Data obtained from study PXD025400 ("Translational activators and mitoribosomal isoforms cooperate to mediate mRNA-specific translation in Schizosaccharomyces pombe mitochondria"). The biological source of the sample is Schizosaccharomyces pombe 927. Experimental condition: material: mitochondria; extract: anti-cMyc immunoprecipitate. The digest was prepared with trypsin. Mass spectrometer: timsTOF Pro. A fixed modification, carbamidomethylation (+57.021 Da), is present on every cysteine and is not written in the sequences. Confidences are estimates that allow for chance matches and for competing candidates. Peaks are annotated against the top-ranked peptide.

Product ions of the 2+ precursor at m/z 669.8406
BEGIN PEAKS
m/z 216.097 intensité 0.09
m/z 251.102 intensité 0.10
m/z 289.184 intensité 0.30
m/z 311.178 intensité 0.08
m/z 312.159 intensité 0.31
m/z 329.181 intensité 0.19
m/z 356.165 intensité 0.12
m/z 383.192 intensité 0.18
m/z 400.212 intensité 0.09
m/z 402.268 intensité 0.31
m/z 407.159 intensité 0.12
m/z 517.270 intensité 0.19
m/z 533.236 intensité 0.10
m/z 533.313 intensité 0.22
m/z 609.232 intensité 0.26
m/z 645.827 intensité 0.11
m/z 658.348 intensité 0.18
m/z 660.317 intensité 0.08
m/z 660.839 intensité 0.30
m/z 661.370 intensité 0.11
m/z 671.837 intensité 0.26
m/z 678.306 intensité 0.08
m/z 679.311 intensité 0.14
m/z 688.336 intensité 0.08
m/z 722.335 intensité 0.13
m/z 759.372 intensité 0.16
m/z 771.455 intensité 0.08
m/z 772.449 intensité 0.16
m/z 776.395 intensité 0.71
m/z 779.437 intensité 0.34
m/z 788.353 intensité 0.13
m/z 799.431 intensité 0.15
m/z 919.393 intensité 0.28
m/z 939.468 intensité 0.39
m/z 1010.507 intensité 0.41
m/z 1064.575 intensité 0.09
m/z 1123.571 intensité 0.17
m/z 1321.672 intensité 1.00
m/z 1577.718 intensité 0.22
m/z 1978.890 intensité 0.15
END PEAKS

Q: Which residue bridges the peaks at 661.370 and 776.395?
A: Here the gap is 115.025, a match for aspartate (D) with its residue mass of 115.027.

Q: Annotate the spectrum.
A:
ion	m/z
b2	216.097
y3	289.184
b3-NH3	312.159
b3	329.181
b4-NH3	383.192
b4	400.212
y4	402.268
y5	533.313
precursor-H2O++	660.839
y6	661.370
b6	678.306
y7-NH3	759.372
y7	776.395
b7-H2O	788.353
b8-H2O	919.393
y8	939.468
y9	1010.507
y10	1123.571

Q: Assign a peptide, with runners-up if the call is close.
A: QSLAYDQMIAAK (confident, 99%)

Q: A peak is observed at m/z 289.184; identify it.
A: The peak at m/z 289.184 is the ion y3, which here means the last 3 residues (AAK), charge 1+.

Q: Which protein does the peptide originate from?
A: Probable tRNA-splicing endonuclease subunit sen34 (sen34, O60156), residues 99 to 110.

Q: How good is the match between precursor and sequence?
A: Error in ppm: +1.3 (calculated m/z 669.8397).